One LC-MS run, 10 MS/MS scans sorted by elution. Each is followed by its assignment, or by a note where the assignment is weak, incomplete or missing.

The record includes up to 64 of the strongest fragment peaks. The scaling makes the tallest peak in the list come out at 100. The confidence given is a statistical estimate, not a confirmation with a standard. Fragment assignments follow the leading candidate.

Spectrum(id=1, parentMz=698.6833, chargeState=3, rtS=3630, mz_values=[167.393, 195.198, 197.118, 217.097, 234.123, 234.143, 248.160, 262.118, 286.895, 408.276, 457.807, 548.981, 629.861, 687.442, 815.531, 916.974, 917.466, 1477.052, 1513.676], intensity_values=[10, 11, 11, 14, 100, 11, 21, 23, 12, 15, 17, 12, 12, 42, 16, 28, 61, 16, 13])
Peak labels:
  248.16 y2 +TK
  687.44 y6
  815.53 y7 +K
  408.28 y7²⁺
  457.81 y8²⁺ +V
  629.86 y11²⁺ +NDD
  916.97 y16²⁺
  262.12 b2 +NF
  234.12 a2
Match: NFSDDEKNDDVKVNILTK 90%
PTMs: none | Error: +0.2 ppm

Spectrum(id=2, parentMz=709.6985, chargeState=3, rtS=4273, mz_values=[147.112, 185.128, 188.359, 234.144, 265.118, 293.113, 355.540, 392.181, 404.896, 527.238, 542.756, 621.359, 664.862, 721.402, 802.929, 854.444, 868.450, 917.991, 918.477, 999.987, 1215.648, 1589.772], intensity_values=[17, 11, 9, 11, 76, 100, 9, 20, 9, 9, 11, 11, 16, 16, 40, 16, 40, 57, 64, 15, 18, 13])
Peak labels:
  147.11 y1 +K
  1215.65 y10
  664.86 y11²⁺ +I
  721.40 y12²⁺ +I
  802.93 y13²⁺ +Y
  868.45 y14²⁺ +M
  917.99 y15²⁺ +V
  293.11 b2 +YE
  392.18 b3 +V
  265.12 a2
Match: YEVMYIIRPNIDEESKK 90%
PTMs: none | Error: +0.9 ppm

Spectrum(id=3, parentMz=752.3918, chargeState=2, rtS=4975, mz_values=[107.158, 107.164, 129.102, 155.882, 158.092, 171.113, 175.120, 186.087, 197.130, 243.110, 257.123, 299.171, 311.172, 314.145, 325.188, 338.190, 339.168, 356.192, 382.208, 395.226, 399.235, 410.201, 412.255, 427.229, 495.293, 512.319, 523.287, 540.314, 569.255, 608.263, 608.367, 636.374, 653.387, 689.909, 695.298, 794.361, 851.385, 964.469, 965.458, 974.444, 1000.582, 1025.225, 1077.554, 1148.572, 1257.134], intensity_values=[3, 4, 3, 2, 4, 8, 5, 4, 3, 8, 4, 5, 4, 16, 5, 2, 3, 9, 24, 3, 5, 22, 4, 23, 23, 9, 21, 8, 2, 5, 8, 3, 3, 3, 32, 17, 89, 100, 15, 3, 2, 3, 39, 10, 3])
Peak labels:
  175.12 y1 +R
  608.26 y5
  695.30 y6 +S
  794.36 y7 +V
  851.39 y8 +G
  964.47 y9 +L
  1077.55 y10 +I
  171.11 b2 +LG
  356.19 b4 +AN
  427.23 b5 +A
  540.31 b6 +I
  158.09 y1-NH3
  339.17 b4-NH3
  410.20 b5-NH3
  523.29 b6-NH3
  636.37 b7-NH3
  399.24 a5
  512.32 a6
  186.09 int(AN)
  243.11 int(GAN)
  257.12 int(ANA)
  299.17 int(NAI)
  314.15 int(GANA)
  412.26 int(NAIL)
Match: LGANAILGVSMAC(cam)AR 99%
PTMs: carbamidomethylation on C13 | Error: -0.5 ppm

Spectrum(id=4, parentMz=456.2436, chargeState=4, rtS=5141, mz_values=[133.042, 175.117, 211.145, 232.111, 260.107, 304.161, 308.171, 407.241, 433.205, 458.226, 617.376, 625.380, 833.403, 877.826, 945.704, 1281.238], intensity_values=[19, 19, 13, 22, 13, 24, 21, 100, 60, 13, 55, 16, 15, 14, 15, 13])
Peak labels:
  175.12 y1 +R
  304.16 y2 +E
  433.21 y3 +E
  833.40 y7
  308.17 b3 +HGI
  407.24 b4 +V
  617.38 b6 +PI
  458.23 y8-NH3²⁺
  211.15 int(PI)
  232.11 int(C(cam)V-CO)
  260.11 int(C(cam)V)
  133.04 immonium C(cam)
Match: HGIVPIIC(cam)VGETLEER 90%
PTMs: carbamidomethylation on C8 | Error: -0.1 ppm

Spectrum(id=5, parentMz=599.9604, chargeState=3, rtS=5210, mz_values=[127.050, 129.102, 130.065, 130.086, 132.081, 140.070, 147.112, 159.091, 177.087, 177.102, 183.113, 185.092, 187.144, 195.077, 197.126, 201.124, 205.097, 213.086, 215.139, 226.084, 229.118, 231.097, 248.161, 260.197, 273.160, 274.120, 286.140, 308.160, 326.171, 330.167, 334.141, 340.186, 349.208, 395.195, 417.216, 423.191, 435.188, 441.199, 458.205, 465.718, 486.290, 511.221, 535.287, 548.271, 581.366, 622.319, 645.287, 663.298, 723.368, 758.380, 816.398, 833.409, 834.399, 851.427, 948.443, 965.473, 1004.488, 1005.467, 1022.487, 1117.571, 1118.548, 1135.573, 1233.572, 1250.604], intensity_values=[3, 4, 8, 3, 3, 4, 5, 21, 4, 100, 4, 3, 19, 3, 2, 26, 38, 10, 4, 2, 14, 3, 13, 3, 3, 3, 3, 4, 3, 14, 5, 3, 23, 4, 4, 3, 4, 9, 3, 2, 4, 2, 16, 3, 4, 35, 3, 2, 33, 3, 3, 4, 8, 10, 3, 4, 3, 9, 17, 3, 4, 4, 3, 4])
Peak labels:
  147.11 y1 +K
  248.16 y2 +T
  349.21 y3 +T
  535.29 y4 +W
  622.32 y5 +S
  723.37 y6 +T
  851.43 y7 +Q
  965.47 y8 +N
  1022.49 y9 +G
  1135.57 y10 +L
  1250.60 y11 +D
  205.10 b2 +GF
  334.14 b3 +E
  435.19 b4 +T
  548.27 b5 +L
  663.30 b6 +D
  833.41 b8 +LG
  129.10 y1-H2O
  130.09 y1-NH3
  834.40 y7-NH3
  417.22 y7-H2O²⁺
  948.44 y8-NH3
  1004.49 y9-H2O
  1005.47 y9-NH3
  1117.57 y10-H2O
  1118.55 y10-NH3
  1233.57 y11-NH3
  645.29 b6-H2O
  758.38 b7-H2O
  177.10 a2
  187.14 int(TL-CO)
  201.12 int(LD-CO)
  213.09 int(ET-H2O)
  215.14 int(TL)
  229.12 int(LD)
  231.10 int(ET)
  274.12 int(SW)
  286.14 int(DLG)
  330.17 int(TLD)
  159.09 immonium W
Match: GFETLDLGNQTSWTTK 99%
PTMs: none | Error: +0.7 ppm

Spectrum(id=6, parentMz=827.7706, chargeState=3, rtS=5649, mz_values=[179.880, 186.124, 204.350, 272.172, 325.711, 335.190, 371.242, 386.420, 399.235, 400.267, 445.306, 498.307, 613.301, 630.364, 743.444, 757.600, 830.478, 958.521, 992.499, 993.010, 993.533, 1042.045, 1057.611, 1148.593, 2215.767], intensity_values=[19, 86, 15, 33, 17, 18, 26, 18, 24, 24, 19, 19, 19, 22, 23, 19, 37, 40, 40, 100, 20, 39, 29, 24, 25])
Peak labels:
  400.27 y3 +PRK
  630.36 y5 +ET
  743.44 y6 +L
  830.48 y7 +S
  958.52 y8 +Q
  1057.61 y9 +V
  992.50 y17²⁺
  1042.05 y18²⁺ +V
  186.12 b2 +GK
  399.24 b4 +NV
  498.31 b5 +V
  1148.59 b11
  272.17 a3
  371.24 a4
Match: GKNVVGTYSIEEFVQSLETPRK 90%
PTMs: none | Error: -0.5 ppm

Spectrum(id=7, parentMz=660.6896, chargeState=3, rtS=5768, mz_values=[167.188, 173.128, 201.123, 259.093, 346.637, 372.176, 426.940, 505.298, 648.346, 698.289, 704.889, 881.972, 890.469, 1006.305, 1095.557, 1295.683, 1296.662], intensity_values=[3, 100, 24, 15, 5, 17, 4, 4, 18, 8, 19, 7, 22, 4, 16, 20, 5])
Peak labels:
  505.30 y5
  1095.56 y10
  1295.68 y12 +SL
  648.35 y12²⁺
  704.89 y13²⁺ +I
  890.47 y16²⁺ +EEL
  201.12 b2 +TV
  173.13 a2
  259.09 int(EE)
  372.18 int(EEL)
Match: TVEELISLDAKEFTLGSK 90%
PTMs: none | Error: +0.3 ppm

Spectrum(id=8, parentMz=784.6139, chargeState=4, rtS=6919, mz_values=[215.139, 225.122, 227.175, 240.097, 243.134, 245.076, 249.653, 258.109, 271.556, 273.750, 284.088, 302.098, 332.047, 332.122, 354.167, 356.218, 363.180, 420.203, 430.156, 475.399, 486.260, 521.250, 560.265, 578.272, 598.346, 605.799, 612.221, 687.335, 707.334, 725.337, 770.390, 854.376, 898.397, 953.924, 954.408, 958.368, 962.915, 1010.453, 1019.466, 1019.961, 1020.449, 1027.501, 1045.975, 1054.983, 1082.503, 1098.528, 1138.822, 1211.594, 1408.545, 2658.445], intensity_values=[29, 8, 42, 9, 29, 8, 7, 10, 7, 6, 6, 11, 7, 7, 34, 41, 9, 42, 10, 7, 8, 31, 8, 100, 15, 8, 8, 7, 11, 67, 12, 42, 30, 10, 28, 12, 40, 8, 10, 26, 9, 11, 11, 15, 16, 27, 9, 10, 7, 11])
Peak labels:
  363.18 y3 +GMR
  420.20 y4 +G
  521.25 y5 +T
  578.27 y6 +G
  725.34 y7 +F
  854.38 y8 +E
  1082.50 y10 +DL
  605.80 y11²⁺ +K
  687.34 y12²⁺ +Y
  898.40 y15²⁺ +DC(cam)F
  962.92 y16²⁺ +E
  1019.47 y17²⁺ +L
  1054.98 y18²⁺ +A
  227.18 b2 +LI
  356.22 b3 +E
  598.35 b5 +LE
  770.39 b7 +GD
  1027.50 b9 +EQ
  1098.53 b10 +A
  1211.59 b11 +L
  560.27 y6-H2O
  707.33 y7-H2O
  354.17 y7-H2O²⁺
  953.92 y16-H2O²⁺
  954.41 y16-NH3²⁺
  1045.98 y18-H2O²⁺
  1010.45 b9-NH3
  215.14 int(IE-CO)
  225.12 int(IE-H2O)
  240.10 int(EQ-H2O)
  243.13 int(IE)
  245.08 int(DE)
  258.11 int(EQ)
  284.09 int(EGD-H2O)
  302.10 int(EGD)
  430.16 int(GDEQ)
Match: LIELEGDEQALEDC(cam)FYKDLEFGTGGMR 99%
PTMs: carbamidomethylation on C14 | Error: +1.7 ppm

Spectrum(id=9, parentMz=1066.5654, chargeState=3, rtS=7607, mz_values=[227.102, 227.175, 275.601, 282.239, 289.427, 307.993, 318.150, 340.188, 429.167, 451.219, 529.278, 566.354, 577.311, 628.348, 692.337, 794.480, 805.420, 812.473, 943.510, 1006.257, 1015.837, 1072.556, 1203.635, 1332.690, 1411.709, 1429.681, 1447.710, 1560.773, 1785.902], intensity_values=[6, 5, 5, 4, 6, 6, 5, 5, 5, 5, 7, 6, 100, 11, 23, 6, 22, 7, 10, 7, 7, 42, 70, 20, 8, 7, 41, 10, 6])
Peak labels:
  577.31 y5
  692.34 y6 +D
  805.42 y7 +L
  1203.64 y11
  1332.69 y12 +E
  1447.71 y13 +D
  1560.77 y14 +L
  628.35 b6
  812.47 b8 +LA
  943.51 b9 +M
  1072.56 b10 +E
  1429.68 y13-H2O
  227.10 int(EP)
  227.18 int(IL)
  340.19 int(PEL)
  566.35 int(PELII)
Match: VALAC(cam)ILAMEPELIILDEPTSLLDPFSAR 90%
PTMs: carbamidomethylation on C5 | Error: -0.6 ppm

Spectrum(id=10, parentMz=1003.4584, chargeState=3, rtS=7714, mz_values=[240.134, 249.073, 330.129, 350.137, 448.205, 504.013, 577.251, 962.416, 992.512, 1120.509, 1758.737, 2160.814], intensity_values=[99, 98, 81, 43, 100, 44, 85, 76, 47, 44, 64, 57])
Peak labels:
  249.07 y2 +DD
  448.21 y4 +KA
  577.25 y5 +E
  330.13 b3 +VDD
  962.42 b8
  1120.51 y10-H2O
  350.14 int(FSD)
Match: VDDLQEFDPESYVYGLFSDLVEKADD 60%; else something else 40%

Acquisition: Organisms in this study: Escherichia coli and Bacillus subtilis subsp. subtilis 6051-HGW. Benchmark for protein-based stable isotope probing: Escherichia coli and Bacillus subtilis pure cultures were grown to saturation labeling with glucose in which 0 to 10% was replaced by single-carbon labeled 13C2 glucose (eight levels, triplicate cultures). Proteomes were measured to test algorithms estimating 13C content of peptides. Cell pellets lysed in SDS/DTT buffer at 95 °C, FASP tryptic digestion; 400-800 ng peptides on C18 precolumn and 50 cm PepMap C18 column, 140 min gradient, Q Exactive Plus, MS1 resolution 70,000, data-dependent MS/MS. The peptides come from proteins digested with trypsin. Instrument: Q Exactive Plus, HCD.